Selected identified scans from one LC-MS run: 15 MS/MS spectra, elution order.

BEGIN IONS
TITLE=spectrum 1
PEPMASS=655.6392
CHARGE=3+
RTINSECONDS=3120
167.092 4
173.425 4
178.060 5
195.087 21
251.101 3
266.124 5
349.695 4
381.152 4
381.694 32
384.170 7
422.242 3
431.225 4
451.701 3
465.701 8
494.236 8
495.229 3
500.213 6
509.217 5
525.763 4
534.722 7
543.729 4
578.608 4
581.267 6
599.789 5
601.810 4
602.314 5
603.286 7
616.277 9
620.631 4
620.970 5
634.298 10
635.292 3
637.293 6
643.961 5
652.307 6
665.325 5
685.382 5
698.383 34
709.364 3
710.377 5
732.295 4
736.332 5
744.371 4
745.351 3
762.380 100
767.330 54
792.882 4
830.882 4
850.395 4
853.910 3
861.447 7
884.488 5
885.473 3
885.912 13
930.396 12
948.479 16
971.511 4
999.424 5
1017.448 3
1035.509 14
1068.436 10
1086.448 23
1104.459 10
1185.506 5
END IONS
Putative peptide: GHADLSADYSSVPNEM(ox)KK (confidence 0.99)
Formula: C82H129N23O31S
Monoisotopic mass: 1963.8946 Da
Bonds covered: 13 of 17
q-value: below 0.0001
Measured neutral mass: 1963.896 Da
Ions assigned: [(762.380, "y(6)"), (767.330, "b(8)"), (698.383, "y(6)-CH4SO"), (381.694, "y(6)(2+)"), (1086.448, "b(11)-H2O"), (195.087, "b(2)"), (948.479, "y(8)"), (1035.509, "y(9)"), (885.912, "y(16)(2+)"), (930.396, "b(9)"), (634.298, "b(7)-H2O"), (1104.459, "b(11)"), (616.277, "int(PNEM(ox)K)"), (494.236, "b(5)"), (465.701, "b(9)(2+)"), (384.170, "b(8)(2+)"), (861.447, "y(7)"), (581.267, "b(6)"), (652.307, "b(7)"), (500.213, "b(10)-H2O(2+)"), (884.488, "y(8)-CH4SO"), (999.424, "b(10)-H2O"), (509.217, "b(10)(2+)"), (266.124, "b(3)"), (599.789, "y(10)(2+)"), (665.325, "y(5)"), (736.332, "y(13)(2+)"), (1185.506, "b(12)-H2O"), (167.092, "a(2)"), (971.511, "y(9)-CH4SO"), (744.371, "y(6)-H2O"), (431.225, "y(7)(2+)"), (381.152, "b(4)"), (850.395, "y(15)(2+)"), (792.882, "y(14)(2+)"), (543.729, "b(11)-H2O(2+)"), (349.695, "y(6)-CH4SO(2+)"), (422.242, "y(3)"), (853.910, "y(16)-CH4SO(2+)"), (745.351, "y(6)-NH3"), (251.101, "int(YS)")]

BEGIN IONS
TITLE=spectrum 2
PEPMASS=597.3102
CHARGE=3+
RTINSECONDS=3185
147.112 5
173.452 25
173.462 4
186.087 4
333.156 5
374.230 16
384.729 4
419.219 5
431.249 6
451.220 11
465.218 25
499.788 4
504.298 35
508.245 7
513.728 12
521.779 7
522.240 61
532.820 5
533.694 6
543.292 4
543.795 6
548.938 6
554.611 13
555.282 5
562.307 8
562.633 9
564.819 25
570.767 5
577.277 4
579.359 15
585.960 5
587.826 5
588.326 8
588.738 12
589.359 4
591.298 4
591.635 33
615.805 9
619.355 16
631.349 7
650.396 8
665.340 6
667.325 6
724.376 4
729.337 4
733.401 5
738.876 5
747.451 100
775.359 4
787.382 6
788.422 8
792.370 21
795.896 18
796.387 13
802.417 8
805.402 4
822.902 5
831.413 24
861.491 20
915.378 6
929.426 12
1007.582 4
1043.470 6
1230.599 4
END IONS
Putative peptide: KANFVAC[+58.0055]HNPAYIRK (confidence 0.90)
Measured neutral mass: 1788.909 Da
Ions assigned: [(747.451, "y(6)"), (522.240, "b(9)(2+)"), (591.635, "prec-NH3(3+)"), (465.218, "b(8)(2+)"), (831.413, "y(14)(2+)"), (792.370, "b(7)"), (861.491, "y(7)"), (795.896, "y(13)(2+)"), (374.230, "y(6)(2+)"), (579.359, "y(4)"), (554.611, "y(14)(3+)"), (513.728, "b(9)-NH3(2+)"), (929.426, "b(8)"), (615.805, "y(10)(2+)"), (650.396, "y(5)"), (631.349, "b(6)"), (431.249, "y(7)(2+)"), (787.382, "y(13)-NH3(2+)"), (665.340, "y(11)(2+)"), (1043.470, "b(9)"), (822.902, "y(14)-NH3(2+)"), (147.112, "y(1)"), (570.767, "b(10)(2+)"), (738.876, "y(12)(2+)"), (333.156, "int(ANF)"), (186.087, "int(AN)"), (1230.599, "y(10)"), (591.298, "prec-H2O(3+)"), (543.292, "b(5)-NH3")]

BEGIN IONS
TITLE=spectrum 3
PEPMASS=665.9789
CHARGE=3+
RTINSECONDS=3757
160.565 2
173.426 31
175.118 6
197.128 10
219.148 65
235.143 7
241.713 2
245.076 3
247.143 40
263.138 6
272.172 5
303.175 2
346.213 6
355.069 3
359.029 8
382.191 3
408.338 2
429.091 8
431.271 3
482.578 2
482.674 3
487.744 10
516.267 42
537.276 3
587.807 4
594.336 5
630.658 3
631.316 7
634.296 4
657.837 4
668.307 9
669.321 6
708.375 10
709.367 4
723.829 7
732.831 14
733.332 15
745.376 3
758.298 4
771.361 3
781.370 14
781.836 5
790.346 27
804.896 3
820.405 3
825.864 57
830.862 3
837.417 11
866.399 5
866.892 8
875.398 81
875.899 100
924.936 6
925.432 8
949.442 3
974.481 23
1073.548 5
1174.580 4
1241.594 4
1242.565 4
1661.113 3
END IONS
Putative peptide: FVVADEC[+58.0055]TVHENYKQR (confidence 0.90)
Measured neutral mass: 1994.915 Da
Ions assigned: [(875.899, "y(14)(2+) iso1"), (875.398, "y(14)(2+)"), (219.148, "a(2)"), (825.864, "y(13)(2+)"), (247.143, "b(2)"), (790.346, "y(12)(2+)"), (974.481, "y(7)"), (733.332, "y(11)(2+) iso1"), (732.831, "y(11)(2+)"), (837.417, "y(6)"), (708.375, "y(5)"), (487.744, "y(7)(2+)"), (668.307, "y(10)(2+)"), (925.432, "y(15)(2+) iso1"), (866.892, "y(14)-NH3(2+)"), (723.829, "y(11)-H2O(2+)"), (346.213, "b(3)"), (175.118, "y(1)"), (924.936, "y(15)(2+)"), (1073.548, "y(8)"), (594.336, "y(4)"), (781.836, "y(12)-NH3(2+)"), (866.399, "y(14)-H2O(2+)"), (587.807, "y(9)(2+)"), (1174.580, "y(9)"), (820.405, "y(6)-NH3"), (431.271, "y(3)"), (537.276, "y(8)(2+)"), (245.076, "int(DE)"), (303.175, "y(2)")]

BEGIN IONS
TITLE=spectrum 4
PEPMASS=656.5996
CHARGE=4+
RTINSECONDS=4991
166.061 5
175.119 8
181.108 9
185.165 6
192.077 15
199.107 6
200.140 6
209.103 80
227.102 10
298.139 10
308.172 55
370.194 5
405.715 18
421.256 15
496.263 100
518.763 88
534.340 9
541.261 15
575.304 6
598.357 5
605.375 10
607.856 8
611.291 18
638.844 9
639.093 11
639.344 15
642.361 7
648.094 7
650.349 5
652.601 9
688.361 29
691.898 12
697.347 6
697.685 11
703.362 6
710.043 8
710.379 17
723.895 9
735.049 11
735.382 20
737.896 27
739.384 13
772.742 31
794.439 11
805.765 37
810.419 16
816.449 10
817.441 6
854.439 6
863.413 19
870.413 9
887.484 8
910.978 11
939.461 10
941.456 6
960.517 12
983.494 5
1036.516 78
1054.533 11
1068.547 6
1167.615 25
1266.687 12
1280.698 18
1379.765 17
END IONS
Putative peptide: AHVILAGARPIDC[+58.0055]VIPEAKDPSHR (confidence 0.90)
Measured neutral mass: 2622.369 Da
Ions assigned: [(496.263, "y(4)"), (518.763, "y(9)(2+)"), (209.103, "b(2)"), (1036.516, "y(9)"), (308.172, "b(3)"), (805.765, "y(22)(3+)"), (772.742, "y(21)(3+)"), (688.361, "b(13)(2+)"), (737.896, "b(14)(2+)"), (735.382, "y(20)(3+) iso1"), (405.715, "y(7)(2+)"), (611.291, "y(5)"), (710.379, "b(20)(3+) iso1"), (810.419, "y(7)"), (639.344, "y(23)(4+) iso2"), (541.261, "int(PEAKD)"), (421.256, "b(4)"), (739.384, "y(6)"), (794.439, "b(15)(2+)"), (697.685, "y(19)(3+) iso1"), (735.049, "y(20)(3+)"), (639.093, "y(23)(4+) iso1"), (605.375, "b(6)"), (227.102, "int(PE)"), (298.139, "int(PEA)"), (939.461, "y(8)"), (181.108, "a(2)"), (534.340, "b(5)"), (638.844, "y(23)(4+)"), (710.043, "b(20)(3+)"), (175.119, "y(1)"), (607.856, "b(12)(2+)"), (697.347, "y(19)(3+)"), (200.140, "int(AK)"), (575.304, "y(10)(2+)"), (199.107, "int(PE-CO)"), (370.194, "y(6)(2+)")]

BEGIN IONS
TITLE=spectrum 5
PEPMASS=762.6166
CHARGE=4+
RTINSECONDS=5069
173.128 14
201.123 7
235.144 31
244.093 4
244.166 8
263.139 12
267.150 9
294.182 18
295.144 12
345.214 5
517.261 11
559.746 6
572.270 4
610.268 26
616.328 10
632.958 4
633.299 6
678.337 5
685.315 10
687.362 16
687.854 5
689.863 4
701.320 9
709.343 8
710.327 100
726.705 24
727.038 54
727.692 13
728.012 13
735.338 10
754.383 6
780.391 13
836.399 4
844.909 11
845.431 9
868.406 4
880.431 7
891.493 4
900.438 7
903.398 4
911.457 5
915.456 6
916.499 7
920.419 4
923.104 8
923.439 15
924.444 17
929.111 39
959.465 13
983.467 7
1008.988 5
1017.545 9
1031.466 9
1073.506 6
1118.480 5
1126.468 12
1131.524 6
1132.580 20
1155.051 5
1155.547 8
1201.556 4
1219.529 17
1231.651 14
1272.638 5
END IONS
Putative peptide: VYSSSSKYEVASAEWTNDKEVGIGDTPK (confidence 0.99)
Formula: C133H203N33O49
Monoisotopic mass: 3046.4407 Da
Bonds covered: 16 of 27
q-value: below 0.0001
Measured neutral mass: 3046.437 Da
Ions assigned: [(929.111, "y(26)(3+)"), (235.144, "a(2)"), (687.362, "y(7)"), (959.465, "y(18)(2+)"), (780.391, "y(14)(2+)"), (263.139, "b(2)"), (844.909, "y(15)(2+)"), (517.261, "y(5)"), (1031.466, "b(9)"), (244.166, "y(2)"), (1155.547, "y(21)(2+) iso1"), (983.467, "y(27)(3+)"), (880.431, "y(16)(2+)"), (1131.524, "b(20)(2+)"), (1073.506, "y(20)(2+)"), (1155.051, "y(21)(2+)"), (1008.988, "y(19)(2+)"), (678.337, "y(13)-H2O(2+)"), (345.214, "y(3)"), (1272.638, "y(12)"), (836.399, "y(15)-NH3(2+)"), (1201.556, "b(11)")]

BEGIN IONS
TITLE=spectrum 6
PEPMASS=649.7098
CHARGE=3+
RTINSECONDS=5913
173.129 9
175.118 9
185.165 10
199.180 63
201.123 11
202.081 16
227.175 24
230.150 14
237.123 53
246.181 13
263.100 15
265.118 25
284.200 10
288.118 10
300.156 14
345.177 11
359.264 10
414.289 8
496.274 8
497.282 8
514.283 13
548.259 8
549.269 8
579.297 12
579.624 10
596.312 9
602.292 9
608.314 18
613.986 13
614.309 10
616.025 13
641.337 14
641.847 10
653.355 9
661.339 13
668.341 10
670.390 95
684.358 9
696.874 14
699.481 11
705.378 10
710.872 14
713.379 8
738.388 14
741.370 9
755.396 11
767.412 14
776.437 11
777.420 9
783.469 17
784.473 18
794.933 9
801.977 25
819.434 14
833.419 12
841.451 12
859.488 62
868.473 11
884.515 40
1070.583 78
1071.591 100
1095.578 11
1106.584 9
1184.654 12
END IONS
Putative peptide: TKDFITAVDEKNIILVK (confidence 0.99)
Formula: C89H151N21O27
Monoisotopic mass: 1946.1088 Da
Bonds covered: 9 of 16
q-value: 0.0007
Measured neutral mass: 1946.108 Da
Ions assigned: [(859.488, "y(15)(2+)"), (801.977, "y(14)(2+)"), (230.150, "b(2)"), (738.388, "b(13)(2+)"), (616.025, "y(16)(3+)"), (246.181, "y(2)"), (345.177, "b(3)"), (699.481, "y(6)"), (359.264, "y(3)"), (794.933, "b(14)(2+)"), (777.420, "b(7)"), (414.289, "y(7)(2+)")]

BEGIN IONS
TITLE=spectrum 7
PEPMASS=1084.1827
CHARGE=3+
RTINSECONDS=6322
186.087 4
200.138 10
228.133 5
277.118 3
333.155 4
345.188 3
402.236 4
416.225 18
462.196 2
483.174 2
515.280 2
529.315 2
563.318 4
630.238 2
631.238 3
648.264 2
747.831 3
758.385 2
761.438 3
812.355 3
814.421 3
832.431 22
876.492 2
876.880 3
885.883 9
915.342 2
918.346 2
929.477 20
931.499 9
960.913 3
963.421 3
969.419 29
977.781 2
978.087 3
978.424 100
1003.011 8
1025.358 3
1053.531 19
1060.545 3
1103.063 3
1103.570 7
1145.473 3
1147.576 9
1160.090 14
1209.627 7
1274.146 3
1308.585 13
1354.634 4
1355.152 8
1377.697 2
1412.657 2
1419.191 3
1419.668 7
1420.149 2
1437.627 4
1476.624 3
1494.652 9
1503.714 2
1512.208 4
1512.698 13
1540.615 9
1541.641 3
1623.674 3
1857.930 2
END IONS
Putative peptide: NIGEEC[+58.0055]EVNVTFPAEYHAAELANKPATFK (confidence 0.90)
Measured neutral mass: 3249.526 Da
Ions assigned: [(929.477, "y(17)(2+)"), (1053.531, "y(19)(2+)"), (1160.090, "y(21)(2+)"), (1512.698, "y(27)(2+) iso1"), (200.138, "a(2)"), (1003.011, "y(18)(2+)"), (1419.668, "b(26)-H2O(2+)"), (1209.627, "y(22)(2+)"), (228.133, "b(2)"), (1354.634, "y(24)(2+)"), (1512.208, "y(27)(2+)"), (563.318, "y(5)"), (1274.146, "y(23)(2+)"), (1145.473, "b(10)"), (1419.191, "y(25)(2+)"), (1103.063, "y(20)(2+)"), (1857.930, "y(17)"), (876.492, "y(8)"), (1420.149, "b(26)-NH3(2+)"), (915.342, "b(8)-NH3")]

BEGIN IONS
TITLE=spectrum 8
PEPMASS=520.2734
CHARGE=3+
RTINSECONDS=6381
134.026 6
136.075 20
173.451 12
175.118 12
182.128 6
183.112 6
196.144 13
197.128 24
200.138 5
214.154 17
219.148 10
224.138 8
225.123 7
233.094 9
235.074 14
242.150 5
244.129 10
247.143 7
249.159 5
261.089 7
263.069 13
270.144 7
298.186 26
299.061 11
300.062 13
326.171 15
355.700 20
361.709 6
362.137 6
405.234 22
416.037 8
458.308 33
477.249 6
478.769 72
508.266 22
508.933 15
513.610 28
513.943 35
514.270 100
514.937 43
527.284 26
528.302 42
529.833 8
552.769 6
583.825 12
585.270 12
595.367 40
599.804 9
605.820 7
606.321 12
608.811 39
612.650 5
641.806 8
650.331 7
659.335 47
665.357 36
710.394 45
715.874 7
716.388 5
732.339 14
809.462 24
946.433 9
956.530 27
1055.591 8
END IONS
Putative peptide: QLTC[+58.0055]VFVDHGLLR (confidence 0.90)
Measured neutral mass: 1557.798 Da
Ions assigned: [(514.270, "prec-H2O(3+)"), (478.769, "y(8)(2+)"), (659.335, "y(11)(2+)"), (710.394, "y(6)"), (528.302, "y(9)(2+)"), (595.367, "y(5)"), (608.811, "y(10)(2+)"), (458.308, "y(4)"), (956.530, "y(8)"), (298.186, "y(5)(2+)"), (809.462, "y(7)"), (405.234, "y(7)(2+)"), (355.700, "y(6)(2+)"), (214.154, "a(2)"), (326.171, "b(3)-NH3"), (732.339, "b(6)-H2O"), (235.074, "int(TC[+58.0055]-CO)"), (263.069, "int(TC[+58.0055])"), (175.118, "y(1)"), (585.270, "b(5)-H2O"), (219.148, "int(VF-CO)"), (946.433, "b(8)-H2O"), (233.094, "int(C[+58.0055]V-CO)"), (599.804, "y(10)-H2O(2+)"), (224.138, "b(2)-H2O"), (1055.591, "y(9)"), (715.874, "y(12)(2+)"), (650.331, "y(11)-H2O(2+)"), (247.143, "int(VF)"), (261.089, "int(C[+58.0055]V)"), (225.123, "b(2)-NH3"), (362.137, "int(TC[+58.0055]V)"), (242.150, "b(2)")]

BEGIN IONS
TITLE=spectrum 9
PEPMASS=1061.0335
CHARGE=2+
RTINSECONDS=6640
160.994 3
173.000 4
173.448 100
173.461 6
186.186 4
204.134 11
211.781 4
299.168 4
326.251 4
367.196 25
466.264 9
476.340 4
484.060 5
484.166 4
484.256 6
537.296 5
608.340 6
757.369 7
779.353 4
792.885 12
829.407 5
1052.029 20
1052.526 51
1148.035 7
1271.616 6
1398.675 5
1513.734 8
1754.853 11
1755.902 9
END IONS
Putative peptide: QAVAC[+58.0055]AIDRDAVLEAAVYGK (confidence 0.90)
Measured neutral mass: 2120.052 Da
Ions assigned: [(1052.526, "prec-NH3(2+)"), (367.196, "y(3)"), (1052.029, "prec-H2O(2+)"), (792.885, "b(15)(2+)"), (204.134, "y(2)"), (1754.853, "b(17)"), (466.264, "y(4)"), (1513.734, "b(14)"), (757.369, "b(14)(2+)"), (608.340, "y(6)"), (1271.616, "b(12)"), (537.296, "y(5)"), (299.168, "b(3)")]

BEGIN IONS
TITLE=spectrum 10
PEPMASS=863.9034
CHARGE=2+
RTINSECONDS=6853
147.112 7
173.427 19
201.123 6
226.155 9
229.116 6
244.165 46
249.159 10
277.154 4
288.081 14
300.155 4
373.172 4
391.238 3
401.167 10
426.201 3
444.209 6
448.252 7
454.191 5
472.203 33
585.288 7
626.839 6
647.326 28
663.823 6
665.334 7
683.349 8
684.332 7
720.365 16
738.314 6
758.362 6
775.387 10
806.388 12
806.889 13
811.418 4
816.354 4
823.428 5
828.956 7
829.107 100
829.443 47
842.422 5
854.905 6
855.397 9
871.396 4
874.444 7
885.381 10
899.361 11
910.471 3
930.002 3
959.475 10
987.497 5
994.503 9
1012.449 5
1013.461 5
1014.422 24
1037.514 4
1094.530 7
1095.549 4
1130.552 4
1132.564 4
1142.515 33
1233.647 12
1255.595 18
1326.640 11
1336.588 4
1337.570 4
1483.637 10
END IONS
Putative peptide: DGDLAIKEFC[+58.0055]EGFPK (confidence 0.90)
Measured neutral mass: 1725.792 Da
Ions assigned: [(244.165, "y(2)"), (1142.515, "y(9)"), (472.203, "b(5)"), (1014.422, "y(8)"), (1255.595, "y(10)"), (720.365, "y(12)(2+)"), (288.081, "b(3)"), (806.889, "y(14)(2+) iso1"), (806.388, "y(14)(2+)"), (1326.640, "y(11)"), (885.381, "y(7)"), (1483.637, "b(13)"), (401.167, "b(4)"), (226.155, "y(2)-H2O"), (855.397, "prec-NH3(2+)"), (448.252, "y(4)"), (147.112, "y(1)"), (585.288, "b(6)"), (663.823, "y(11)(2+)"), (444.209, "a(5)"), (201.123, "int(DL-CO)"), (229.116, "int(DL)"), (738.314, "y(6)"), (854.905, "prec-H2O(2+)"), (454.191, "b(5)-H2O"), (842.422, "b(8)"), (373.172, "a(4)"), (300.155, "int(DLA)"), (391.238, "y(3)")]

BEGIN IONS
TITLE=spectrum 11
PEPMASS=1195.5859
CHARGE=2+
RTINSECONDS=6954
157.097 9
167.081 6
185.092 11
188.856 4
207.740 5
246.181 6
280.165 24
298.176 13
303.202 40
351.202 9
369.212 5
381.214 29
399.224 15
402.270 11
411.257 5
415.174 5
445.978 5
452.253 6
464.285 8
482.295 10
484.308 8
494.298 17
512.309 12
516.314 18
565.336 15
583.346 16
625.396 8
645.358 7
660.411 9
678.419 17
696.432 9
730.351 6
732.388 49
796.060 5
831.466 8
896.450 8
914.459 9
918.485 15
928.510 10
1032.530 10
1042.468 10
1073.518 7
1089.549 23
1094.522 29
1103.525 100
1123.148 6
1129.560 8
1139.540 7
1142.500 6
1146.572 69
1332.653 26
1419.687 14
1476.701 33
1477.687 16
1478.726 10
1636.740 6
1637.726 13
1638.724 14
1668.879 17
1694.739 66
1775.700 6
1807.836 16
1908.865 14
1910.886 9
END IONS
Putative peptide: LAPSLTLGC[+58.0055]GSWGGNSVSENVGVK (confidence 0.90)
Measured neutral mass: 2389.157 Da
Ions assigned: [(1103.525, "y(22)(2+)"), (1146.572, "y(12)"), (1694.739, "y(17)"), (732.388, "y(7)"), (303.202, "y(3)"), (1476.701, "y(15)"), (1094.522, "y(22)-H2O(2+)"), (1332.653, "y(13)"), (280.165, "int(PSL-H2O)"), (1089.549, "y(11)"), (516.314, "y(5)"), (678.419, "b(7)-H2O"), (1807.836, "y(18)"), (583.346, "b(6)"), (399.224, "int(PSLT)"), (565.336, "b(6)-H2O"), (918.485, "y(9)"), (1638.724, "y(16) iso1"), (1908.865, "y(19)"), (1419.687, "y(14)"), (1637.726, "y(16)"), (298.176, "int(PSL)"), (512.309, "int(PSLTL)"), (185.092, "int(PS)"), (402.270, "y(4)"), (482.295, "b(5)"), (1032.530, "y(10)"), (351.202, "b(4)-H2O"), (914.459, "b(9)"), (696.432, "b(7)"), (157.097, "int(VG)"), (464.285, "b(5)-H2O"), (1129.560, "y(12)-NH3"), (831.466, "y(8)"), (896.450, "b(9)-H2O"), (645.358, "y(6)"), (167.081, "int(PS-H2O)"), (730.351, "y(15)-NH3(2+)"), (246.181, "y(2)"), (369.212, "b(4)"), (415.174, "int(WGGN)")]

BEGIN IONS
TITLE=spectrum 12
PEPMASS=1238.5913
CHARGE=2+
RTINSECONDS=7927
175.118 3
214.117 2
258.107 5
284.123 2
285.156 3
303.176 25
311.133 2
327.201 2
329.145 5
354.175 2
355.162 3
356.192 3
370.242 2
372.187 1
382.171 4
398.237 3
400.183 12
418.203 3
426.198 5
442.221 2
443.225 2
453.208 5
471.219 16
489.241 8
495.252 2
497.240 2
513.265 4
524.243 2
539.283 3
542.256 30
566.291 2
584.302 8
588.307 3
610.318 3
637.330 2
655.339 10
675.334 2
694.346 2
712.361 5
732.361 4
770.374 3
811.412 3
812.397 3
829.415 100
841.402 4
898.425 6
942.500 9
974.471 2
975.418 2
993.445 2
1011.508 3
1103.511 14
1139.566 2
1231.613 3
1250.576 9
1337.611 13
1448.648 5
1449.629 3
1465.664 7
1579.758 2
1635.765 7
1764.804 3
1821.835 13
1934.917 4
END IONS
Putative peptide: AADAAAAIGEGLQSFC[+58.0055]IPGSVADQR (confidence 0.90)
Measured neutral mass: 2475.168 Da
Ions assigned: [(829.415, "y(8)"), (542.256, "b(7)"), (303.176, "y(2)"), (471.219, "b(6)"), (1103.511, "y(10)"), (1337.611, "y(12)"), (1821.835, "y(17)"), (400.183, "b(5)"), (655.339, "b(8)"), (942.500, "y(9)"), (1250.576, "y(11)"), (489.241, "y(4)"), (1465.664, "y(13)"), (1635.765, "y(15)"), (898.425, "b(11)"), (258.107, "b(3)"), (329.145, "b(4)"), (453.208, "b(6)-H2O"), (1448.648, "y(13)-NH3"), (712.361, "b(9)"), (382.171, "b(5)-H2O"), (841.402, "b(10)"), (1934.917, "y(18)"), (732.361, "y(7)"), (285.156, "int(AAAA)"), (1011.508, "b(12)"), (588.307, "y(5)"), (1764.804, "y(16)"), (175.118, "y(1)"), (418.203, "y(3)"), (1139.566, "b(13)"), (311.133, "b(4)-H2O"), (524.243, "b(7)-H2O"), (443.225, "a(6)"), (327.201, "int(AAAI)"), (214.117, "int(AAA)"), (637.330, "b(8)-H2O"), (675.334, "y(6)"), (694.346, "b(9)-H2O"), (372.187, "a(5)")]

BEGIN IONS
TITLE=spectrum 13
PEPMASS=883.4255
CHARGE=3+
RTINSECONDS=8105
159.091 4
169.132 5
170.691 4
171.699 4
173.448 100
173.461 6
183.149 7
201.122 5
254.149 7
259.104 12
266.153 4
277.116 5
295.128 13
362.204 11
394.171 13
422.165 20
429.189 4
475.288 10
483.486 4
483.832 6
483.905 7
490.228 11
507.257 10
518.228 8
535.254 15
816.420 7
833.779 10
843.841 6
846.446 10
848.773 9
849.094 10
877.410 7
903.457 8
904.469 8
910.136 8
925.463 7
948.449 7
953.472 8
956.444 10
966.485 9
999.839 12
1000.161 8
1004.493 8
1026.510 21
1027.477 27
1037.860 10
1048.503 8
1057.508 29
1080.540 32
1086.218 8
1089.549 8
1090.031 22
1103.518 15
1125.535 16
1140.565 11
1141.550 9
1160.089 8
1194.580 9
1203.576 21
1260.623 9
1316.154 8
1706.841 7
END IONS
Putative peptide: SGNYIPLTGNM[+15.9949]SGSLLC[+58.0055]EYVLSQK (confidence 0.90)
Measured neutral mass: 2647.255 Da
Ions assigned: [(1057.508, "y(19)(2+)"), (1027.477, "y(8)"), (422.165, "b(4)"), (535.254, "b(5)"), (394.171, "a(4)"), (259.104, "b(3)"), (362.204, "y(3)"), (1140.565, "y(9)"), (846.446, "b(8)"), (507.257, "a(5)"), (475.288, "y(4)"), (1048.503, "y(19)-H2O(2+)"), (518.228, "b(5)-NH3"), (903.457, "b(9)"), (877.410, "prec-H2O(3+)")]

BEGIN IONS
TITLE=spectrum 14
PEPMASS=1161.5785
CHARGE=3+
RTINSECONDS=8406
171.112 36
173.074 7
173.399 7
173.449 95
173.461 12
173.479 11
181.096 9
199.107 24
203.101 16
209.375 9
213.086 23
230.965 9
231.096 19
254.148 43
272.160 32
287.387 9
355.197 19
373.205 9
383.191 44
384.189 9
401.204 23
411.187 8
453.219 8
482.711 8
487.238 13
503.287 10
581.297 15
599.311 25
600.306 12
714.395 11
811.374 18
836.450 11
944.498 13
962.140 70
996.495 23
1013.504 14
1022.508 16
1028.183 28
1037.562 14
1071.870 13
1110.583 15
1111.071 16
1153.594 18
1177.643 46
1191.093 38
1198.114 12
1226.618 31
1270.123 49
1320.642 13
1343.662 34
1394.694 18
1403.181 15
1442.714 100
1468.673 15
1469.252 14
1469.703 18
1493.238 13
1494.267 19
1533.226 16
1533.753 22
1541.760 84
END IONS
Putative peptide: GITEPTPTFSAC[+58.0055]FGQAFLELHPTKYAEELVK (confidence 0.90)
Measured neutral mass: 3481.714 Da
Ions assigned: [(1442.714, "y(25)(2+)"), (1541.760, "y(27)(2+)"), (1270.123, "y(22)(2+)"), (1177.643, "y(10)"), (383.191, "b(4)-H2O"), (254.148, "b(3)-H2O"), (1191.093, "y(20)(2+)"), (171.112, "b(2)"), (1343.662, "y(23)(2+)"), (272.160, "b(3)"), (1226.618, "y(21)(2+)"), (599.311, "b(6)"), (199.107, "int(PT)"), (401.204, "b(4)"), (213.086, "int(TE-H2O)"), (231.096, "int(TE)"), (203.101, "int(TE-CO)"), (581.297, "b(6)-H2O"), (1110.583, "y(19)(2+)"), (1013.504, "b(10)-H2O"), (1493.238, "y(26)(2+)"), (714.395, "y(12)(2+)"), (503.287, "int(FLEL)"), (181.096, "int(PT-H2O)"), (373.205, "a(4)")]

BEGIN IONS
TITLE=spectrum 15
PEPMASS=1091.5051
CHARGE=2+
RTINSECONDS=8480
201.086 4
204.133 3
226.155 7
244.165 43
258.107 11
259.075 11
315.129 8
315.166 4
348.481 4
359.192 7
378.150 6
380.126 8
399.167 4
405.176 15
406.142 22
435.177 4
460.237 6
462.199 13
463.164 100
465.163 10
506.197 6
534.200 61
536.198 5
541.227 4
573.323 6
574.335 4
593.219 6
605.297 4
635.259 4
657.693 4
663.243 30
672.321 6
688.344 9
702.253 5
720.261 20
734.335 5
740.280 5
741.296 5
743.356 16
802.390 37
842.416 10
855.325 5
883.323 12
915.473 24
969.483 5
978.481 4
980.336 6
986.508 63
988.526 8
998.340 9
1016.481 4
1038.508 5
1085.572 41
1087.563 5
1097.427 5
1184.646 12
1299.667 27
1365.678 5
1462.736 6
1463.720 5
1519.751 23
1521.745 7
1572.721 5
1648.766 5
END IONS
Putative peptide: (pyro)-QM(ox)FGAEGYDVVAINDLTDPK (confidence 0.99)
Formula: C96H144N22O34S
Monoisotopic mass: 2180.9936 Da
Bonds covered: 17 of 19
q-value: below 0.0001
Measured neutral mass: 2180.996 Da
Ions assigned: [(463.164, "b(4)"), (986.508, "y(9)"), (534.200, "b(5)"), (244.165, "y(2)"), (1085.572, "y(10)"), (802.390, "y(7)"), (663.243, "b(6)"), (1299.667, "y(12)"), (915.473, "y(8)"), (1519.751, "y(14)"), (406.142, "b(3)"), (720.261, "b(7)"), (405.176, "int(FGAE)"), (1184.646, "y(11)"), (883.323, "b(8)"), (259.075, "b(2)"), (258.107, "int(GAE)"), (465.163, "int(EGYD)"), (998.340, "b(9)"), (688.344, "y(6)"), (315.129, "int(GAEG)"), (226.155, "y(2)-H2O"), (359.192, "y(3)"), (1462.736, "y(13)"), (980.336, "b(9)-H2O"), (573.323, "y(5)"), (378.150, "a(3)"), (460.237, "y(4)"), (1097.427, "b(10)"), (855.325, "a(8)"), (969.483, "y(9)-NH3"), (702.253, "b(7)-H2O"), (399.167, "b(4)-CH4SO"), (201.086, "int(AE)")]

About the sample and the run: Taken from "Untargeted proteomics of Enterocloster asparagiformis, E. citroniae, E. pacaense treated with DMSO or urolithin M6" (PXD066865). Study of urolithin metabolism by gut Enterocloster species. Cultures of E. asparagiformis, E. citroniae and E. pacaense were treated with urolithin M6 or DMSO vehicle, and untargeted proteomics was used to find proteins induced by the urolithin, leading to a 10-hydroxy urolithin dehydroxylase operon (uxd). The sample: material: cell lysate; treatment: vehicle (DMSO); time: 4 h. enzyme=trypsin. What were the spectra measured on? Orbitrap Fusion.